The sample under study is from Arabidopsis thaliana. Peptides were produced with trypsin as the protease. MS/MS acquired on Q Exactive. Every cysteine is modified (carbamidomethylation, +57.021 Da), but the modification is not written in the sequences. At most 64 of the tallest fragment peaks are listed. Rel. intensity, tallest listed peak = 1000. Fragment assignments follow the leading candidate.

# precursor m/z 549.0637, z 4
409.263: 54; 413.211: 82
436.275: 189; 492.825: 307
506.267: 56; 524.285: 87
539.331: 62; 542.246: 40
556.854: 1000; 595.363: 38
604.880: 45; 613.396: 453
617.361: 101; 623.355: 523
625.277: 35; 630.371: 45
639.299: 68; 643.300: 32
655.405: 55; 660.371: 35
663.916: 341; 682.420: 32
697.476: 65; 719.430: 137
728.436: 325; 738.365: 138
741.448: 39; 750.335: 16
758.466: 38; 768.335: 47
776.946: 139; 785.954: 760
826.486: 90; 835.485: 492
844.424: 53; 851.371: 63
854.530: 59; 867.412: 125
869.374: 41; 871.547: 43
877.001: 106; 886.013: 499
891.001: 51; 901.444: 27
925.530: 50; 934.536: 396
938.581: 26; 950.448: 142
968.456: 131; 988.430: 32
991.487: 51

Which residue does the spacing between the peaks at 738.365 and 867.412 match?
Subtraction gives 129.047, which matches the residue mass of glutamate (E) (129.043).

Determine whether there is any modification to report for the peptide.
None to report.

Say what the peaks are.
409.263  y10^3
436.275  y7^2
492.825  y8^2
506.267  b5-18
542.246  int(PTVDE)
556.854  y9^2
604.880  y10-17^2
613.396  y10^2
623.355  y16^3
630.371  y5
639.299  int(PEPTVD)
655.405  y11-17^2
663.916  y11^2
719.430  y12-18^2
728.436  y12^2
738.365  b7
741.448  y6-17
758.466  y6
776.946  y13-18^2
785.954  y13^2
826.486  y14-18^2
835.485  y14^2
854.530  y7-17
867.412  b8
871.547  y7
877.001  y15-18^2
886.013  y15^2
925.530  y16-18^2
934.536  y16^2
950.448  b9-18
968.456  b9

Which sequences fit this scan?
VPEPTVDETIQILKGLRER (confidence 98%)

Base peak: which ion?
The ion observed at m/z 556.854 is y9^2. It represents the last 9 residues (QILKGLRER), charge 2+.